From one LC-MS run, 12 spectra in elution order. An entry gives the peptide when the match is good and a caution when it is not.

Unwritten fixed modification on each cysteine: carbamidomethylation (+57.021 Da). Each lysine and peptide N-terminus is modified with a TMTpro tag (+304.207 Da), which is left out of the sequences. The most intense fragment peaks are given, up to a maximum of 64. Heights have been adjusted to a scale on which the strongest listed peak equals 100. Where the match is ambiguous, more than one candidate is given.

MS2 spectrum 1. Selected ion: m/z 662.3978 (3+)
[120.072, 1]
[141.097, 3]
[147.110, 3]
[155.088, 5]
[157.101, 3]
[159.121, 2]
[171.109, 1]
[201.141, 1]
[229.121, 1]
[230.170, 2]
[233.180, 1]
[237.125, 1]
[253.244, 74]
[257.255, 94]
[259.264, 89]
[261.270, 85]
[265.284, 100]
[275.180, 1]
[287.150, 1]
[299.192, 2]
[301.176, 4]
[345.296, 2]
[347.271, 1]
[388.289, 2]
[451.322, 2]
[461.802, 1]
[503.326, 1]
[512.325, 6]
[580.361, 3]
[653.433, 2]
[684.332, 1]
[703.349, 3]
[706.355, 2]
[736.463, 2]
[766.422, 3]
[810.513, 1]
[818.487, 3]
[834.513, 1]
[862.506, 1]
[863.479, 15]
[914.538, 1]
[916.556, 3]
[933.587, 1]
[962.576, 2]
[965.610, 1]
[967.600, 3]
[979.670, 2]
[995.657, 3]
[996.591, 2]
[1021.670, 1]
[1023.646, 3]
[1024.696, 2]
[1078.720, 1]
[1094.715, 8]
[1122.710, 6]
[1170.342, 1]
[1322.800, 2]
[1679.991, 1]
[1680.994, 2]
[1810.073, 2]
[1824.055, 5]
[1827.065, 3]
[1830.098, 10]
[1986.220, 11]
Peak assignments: y5+ at 863.48; a6+ at 1094.72; b5++ at 512.33; b6+ at 1122.71; b5+ at 1023.65; y4+ at 766.42; y2+ at 580.36; y1+ at 451.32; b4++ at 461.80; b5-H2O++ at 503.33
Top hit: KAGGTVPGEEK
Match confidence: 0.90

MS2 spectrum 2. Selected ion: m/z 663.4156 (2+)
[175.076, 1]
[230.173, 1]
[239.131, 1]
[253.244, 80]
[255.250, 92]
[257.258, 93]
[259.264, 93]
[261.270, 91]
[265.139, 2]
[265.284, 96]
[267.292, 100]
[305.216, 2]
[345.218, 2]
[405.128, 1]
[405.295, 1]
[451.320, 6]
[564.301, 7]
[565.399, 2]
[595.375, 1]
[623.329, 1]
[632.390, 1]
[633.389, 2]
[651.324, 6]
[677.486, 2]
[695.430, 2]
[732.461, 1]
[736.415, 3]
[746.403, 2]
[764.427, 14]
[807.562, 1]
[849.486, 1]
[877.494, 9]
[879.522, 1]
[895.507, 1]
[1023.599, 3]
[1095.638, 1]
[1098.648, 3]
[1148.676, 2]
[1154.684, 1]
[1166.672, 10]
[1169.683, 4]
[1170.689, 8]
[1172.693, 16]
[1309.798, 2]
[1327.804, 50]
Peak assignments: y1+ at 451.32; intact tag at 305.22; y3+ at 595.38; b3+ at 632.39
Top hit: VVEVGSK
Match confidence: 0.90

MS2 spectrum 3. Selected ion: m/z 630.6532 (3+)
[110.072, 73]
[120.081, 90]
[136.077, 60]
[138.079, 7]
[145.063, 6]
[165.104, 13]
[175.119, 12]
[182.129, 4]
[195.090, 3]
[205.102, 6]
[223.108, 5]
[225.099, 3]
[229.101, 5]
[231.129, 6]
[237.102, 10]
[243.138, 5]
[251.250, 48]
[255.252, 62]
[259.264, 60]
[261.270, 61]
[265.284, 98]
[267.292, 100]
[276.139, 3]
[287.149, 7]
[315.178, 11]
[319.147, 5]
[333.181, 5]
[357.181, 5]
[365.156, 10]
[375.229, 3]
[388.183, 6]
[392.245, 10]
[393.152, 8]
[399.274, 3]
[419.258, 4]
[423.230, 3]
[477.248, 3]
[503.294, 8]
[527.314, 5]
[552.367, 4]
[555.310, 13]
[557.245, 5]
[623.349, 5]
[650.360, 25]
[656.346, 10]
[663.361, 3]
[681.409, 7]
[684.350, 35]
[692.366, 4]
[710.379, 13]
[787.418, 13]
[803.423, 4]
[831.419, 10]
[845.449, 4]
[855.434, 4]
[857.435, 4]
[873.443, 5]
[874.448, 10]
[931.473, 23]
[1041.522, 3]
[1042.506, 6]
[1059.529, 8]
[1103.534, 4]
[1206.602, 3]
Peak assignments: F immonium at 120.08; H immonium at 110.07; Y immonium at 136.08; b3+ at 684.35; y5+ at 650.36; y8+ at 931.47; b2+ at 555.31; y6+ at 787.42; y1+ at 175.12; b1+ at 392.25; b4+ at 831.42; y7+ at 874.45; y9+ at 1059.53; y4+ at 503.29; y9-NH3+ at 1042.51; a2+ at 527.31; a4+ at 803.42; b7+ at 1103.53; y7-NH3+ at 857.44; internal SH at 225.10; y10+ at 1206.60; y3+ at 375.23; y9-H2O+ at 1041.52
Top hit: SYEFQGSHFQVTR
Match confidence: 0.99
Looks chimeric with: NFGSYVTHETK [z=3] - y2+ at 552.37; b3+ at 623.35; y3+ at 681.41; b4+ at 710.38; b5+ at 873.44

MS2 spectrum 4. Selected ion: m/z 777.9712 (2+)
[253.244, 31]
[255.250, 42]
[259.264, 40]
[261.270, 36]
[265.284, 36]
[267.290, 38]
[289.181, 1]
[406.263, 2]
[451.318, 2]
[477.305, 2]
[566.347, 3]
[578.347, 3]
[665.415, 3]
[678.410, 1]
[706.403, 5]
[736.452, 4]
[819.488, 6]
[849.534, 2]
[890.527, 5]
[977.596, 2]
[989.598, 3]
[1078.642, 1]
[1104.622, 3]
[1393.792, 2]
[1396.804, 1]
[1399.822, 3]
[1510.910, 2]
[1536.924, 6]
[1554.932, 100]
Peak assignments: precursor+ at 1554.93; b5+ at 819.49; b4+ at 706.40; b6+ at 890.53; y4+ at 736.45; y2+ at 566.35; b8+ at 1104.62; y3+ at 665.42; b7+ at 989.60; b3+ at 578.35; y1+ at 451.32; b1+ at 406.26; y5+ at 849.53; y6+ at 977.60; a4+ at 678.41; y7+ at 1078.64
Top hit: TATQLAVDK
Match confidence: 0.90

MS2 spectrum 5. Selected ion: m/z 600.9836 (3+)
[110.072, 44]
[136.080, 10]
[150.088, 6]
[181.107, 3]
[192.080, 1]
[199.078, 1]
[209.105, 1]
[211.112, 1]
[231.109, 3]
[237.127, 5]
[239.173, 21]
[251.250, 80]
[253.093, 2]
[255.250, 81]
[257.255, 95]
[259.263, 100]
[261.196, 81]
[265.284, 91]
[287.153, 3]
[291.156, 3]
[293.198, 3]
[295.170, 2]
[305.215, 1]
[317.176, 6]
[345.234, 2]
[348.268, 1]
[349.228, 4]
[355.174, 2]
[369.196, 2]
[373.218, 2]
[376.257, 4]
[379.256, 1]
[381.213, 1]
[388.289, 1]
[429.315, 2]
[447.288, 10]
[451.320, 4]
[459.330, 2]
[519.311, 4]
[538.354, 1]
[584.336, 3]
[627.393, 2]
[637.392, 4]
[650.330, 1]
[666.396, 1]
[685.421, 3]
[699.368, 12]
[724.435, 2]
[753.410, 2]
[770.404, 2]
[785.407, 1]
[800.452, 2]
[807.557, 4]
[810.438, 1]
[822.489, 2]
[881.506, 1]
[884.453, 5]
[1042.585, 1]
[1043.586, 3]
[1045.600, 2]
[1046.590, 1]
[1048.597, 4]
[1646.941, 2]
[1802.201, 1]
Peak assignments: H immonium at 110.07; b4+ at 699.37; b2+ at 447.29; y4+ at 884.45; b1+ at 376.26; y1+ at 451.32; y2+ at 637.39; b3+ at 584.34; b5+ at 770.40; y3+ at 724.44
Top hit: AAHDAFCSWK
Match confidence: 0.90

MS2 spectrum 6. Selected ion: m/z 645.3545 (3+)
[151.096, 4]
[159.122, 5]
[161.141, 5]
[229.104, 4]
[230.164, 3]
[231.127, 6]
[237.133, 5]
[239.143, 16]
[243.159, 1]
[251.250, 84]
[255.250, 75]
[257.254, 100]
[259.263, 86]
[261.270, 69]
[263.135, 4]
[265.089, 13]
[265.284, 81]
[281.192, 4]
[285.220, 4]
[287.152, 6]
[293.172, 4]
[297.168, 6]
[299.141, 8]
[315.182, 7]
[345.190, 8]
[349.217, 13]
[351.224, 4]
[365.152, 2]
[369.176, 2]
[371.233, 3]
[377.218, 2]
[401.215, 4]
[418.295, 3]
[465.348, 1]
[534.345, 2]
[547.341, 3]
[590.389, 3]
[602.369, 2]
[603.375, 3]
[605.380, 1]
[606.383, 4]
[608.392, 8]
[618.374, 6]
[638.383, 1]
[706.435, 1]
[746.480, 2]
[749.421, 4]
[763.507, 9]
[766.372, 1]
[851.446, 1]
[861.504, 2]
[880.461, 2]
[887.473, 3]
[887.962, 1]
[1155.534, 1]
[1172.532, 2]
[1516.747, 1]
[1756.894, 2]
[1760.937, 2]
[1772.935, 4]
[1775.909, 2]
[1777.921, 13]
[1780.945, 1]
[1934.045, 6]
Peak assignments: y4+ at 763.51; b3+ at 618.37; precursor+ at 1934.05; b4+ at 749.42; b1+ at 418.30; b2+ at 547.34; y4-NH3+ at 746.48; y5-NH3+ at 861.50; b10++ at 880.46; y10+ at 1516.75
Top hit: LEAMCFDGVKR
Match confidence: 0.90

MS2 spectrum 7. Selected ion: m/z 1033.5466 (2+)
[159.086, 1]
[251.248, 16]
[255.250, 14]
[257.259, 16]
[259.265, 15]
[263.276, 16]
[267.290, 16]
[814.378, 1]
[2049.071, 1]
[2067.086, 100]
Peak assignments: b4+ at 814.38
Top hit: CADYVVTGTWSAK
Match confidence: 0.60
Could also be: none of these [0.40]

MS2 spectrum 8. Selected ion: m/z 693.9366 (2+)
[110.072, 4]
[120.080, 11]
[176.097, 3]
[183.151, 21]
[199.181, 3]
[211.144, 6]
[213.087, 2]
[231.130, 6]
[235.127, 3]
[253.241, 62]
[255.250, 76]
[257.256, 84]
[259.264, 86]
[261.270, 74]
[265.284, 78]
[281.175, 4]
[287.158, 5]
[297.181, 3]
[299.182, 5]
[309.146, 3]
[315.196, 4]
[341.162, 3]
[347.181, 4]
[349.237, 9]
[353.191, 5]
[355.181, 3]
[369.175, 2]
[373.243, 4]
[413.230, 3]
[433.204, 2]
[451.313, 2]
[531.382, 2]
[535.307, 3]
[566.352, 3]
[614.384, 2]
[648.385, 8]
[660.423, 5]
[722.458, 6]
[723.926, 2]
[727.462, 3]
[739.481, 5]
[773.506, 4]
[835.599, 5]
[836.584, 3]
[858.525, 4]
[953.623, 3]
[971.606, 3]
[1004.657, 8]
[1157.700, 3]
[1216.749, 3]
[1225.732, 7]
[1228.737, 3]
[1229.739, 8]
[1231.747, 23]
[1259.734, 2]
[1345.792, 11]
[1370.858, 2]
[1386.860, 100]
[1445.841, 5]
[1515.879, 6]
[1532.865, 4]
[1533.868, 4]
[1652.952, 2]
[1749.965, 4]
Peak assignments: precursor+ at 1386.86; b3+ at 648.39; y6-NH3+ at 722.46; y6+ at 739.48; b5+ at 858.53; y8+ at 953.62; b2+ at 535.31; b6+ at 971.61
Top hit: ETLPLLLQR
Match confidence: 0.90

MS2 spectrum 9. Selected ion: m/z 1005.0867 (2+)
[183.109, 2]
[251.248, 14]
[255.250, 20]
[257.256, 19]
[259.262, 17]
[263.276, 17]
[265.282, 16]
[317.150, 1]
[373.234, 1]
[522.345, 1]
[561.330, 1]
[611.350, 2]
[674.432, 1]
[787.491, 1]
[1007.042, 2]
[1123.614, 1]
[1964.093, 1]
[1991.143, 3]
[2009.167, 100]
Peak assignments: precursor+ at 2009.17; y2+ at 611.35; b3+ at 561.33; b5+ at 787.49; y7+ at 1123.61
Top hit: AANILVGENLVCK
Match confidence: 0.90

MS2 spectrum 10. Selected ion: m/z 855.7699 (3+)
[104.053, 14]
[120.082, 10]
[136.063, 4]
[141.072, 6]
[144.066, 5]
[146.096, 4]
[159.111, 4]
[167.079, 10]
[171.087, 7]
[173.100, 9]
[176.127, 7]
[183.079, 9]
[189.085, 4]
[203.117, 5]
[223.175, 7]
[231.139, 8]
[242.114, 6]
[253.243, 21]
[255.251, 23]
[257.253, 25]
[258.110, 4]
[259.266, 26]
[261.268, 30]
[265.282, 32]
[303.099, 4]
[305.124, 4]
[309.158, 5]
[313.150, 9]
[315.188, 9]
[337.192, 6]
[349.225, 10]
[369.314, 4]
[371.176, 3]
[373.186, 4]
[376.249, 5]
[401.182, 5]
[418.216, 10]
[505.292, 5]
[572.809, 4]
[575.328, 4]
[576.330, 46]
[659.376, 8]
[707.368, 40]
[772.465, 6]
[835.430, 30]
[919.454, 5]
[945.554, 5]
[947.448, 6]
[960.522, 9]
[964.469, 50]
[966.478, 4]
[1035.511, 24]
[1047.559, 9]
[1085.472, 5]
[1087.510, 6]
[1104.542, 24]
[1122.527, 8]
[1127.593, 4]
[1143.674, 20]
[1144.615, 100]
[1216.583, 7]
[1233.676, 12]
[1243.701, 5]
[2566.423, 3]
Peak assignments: y11+ at 1144.62; b6+ at 964.47; b3+ at 576.33; b4+ at 707.37; b5+ at 835.43; b8-H2O+ at 1104.54; b7+ at 1035.51; M immonium at 104.05; y10+ at 1047.56; y9+ at 960.52; y6+ at 659.38; b8+ at 1122.53; y7+ at 772.47; internal PSG at 242.11; b6-NH3+ at 947.45; b1+ at 376.25; b2+ at 505.29; y12+ at 1243.70; internal QE at 258.11; y11++ at 572.81; y11-NH3+ at 1127.59
Top hit: AEAMQEASEAVPSGMLSVLGQR
Match confidence: 0.99

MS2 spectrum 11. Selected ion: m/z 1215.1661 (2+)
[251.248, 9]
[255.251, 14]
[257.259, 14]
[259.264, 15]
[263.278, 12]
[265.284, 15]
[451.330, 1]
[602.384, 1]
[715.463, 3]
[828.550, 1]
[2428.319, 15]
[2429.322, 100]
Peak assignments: precursor+ at 2429.32; b4+ at 715.46; b5+ at 828.55; b3+ at 602.38
Top hit: SPLIIFSDCDLENAVK
Match confidence: 0.60
Could also be: none of these [0.40]

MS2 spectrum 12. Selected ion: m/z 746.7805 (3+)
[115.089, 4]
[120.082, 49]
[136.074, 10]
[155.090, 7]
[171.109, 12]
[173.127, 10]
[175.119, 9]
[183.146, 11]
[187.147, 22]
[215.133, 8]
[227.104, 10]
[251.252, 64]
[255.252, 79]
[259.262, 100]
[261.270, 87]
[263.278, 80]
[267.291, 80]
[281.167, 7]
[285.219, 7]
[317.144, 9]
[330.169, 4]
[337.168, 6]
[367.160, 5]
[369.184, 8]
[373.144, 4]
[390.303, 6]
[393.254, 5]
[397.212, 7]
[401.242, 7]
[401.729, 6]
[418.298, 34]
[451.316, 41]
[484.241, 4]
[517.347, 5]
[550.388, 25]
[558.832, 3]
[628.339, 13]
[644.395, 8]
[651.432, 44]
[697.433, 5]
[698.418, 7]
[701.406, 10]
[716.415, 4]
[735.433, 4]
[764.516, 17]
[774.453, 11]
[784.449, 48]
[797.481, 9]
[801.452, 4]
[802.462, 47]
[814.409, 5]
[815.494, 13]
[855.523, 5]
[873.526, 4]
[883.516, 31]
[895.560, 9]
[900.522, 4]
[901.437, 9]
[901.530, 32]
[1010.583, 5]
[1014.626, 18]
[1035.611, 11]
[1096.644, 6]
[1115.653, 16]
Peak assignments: b5-H2O+ at 784.45; b5+ at 802.46; y3+ at 651.43; y1+ at 451.32; b1+ at 418.30; b6+ at 901.53; b6-H2O+ at 883.52; y2+ at 550.39; b7+ at 1014.63; y4+ at 764.52; b8+ at 1115.65; b4+ at 701.41; y5+ at 895.56; b3+ at 644.40; a1+ at 390.30; y6+ at 1010.58; internal PEGTV at 484.24
Top hit: IPEGTVLTLDMLTVK
Match confidence: 0.99

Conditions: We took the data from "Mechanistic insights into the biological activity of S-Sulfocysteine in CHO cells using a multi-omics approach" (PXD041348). The sample was sourced from Cricetulus griseus. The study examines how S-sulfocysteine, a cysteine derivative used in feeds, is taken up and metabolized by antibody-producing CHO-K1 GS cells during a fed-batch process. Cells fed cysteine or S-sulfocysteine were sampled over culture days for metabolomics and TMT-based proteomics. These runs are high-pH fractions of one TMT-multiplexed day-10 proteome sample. Conditions of this sample: run type: fraction series; strain: CHO-K1 GS; material: cells; extract: tryptic peptides, high pH reversed-phase fraction; fraction: fraction 3. Proteins were digested with trypsin. The mass spectrometer was timsTOF Pro.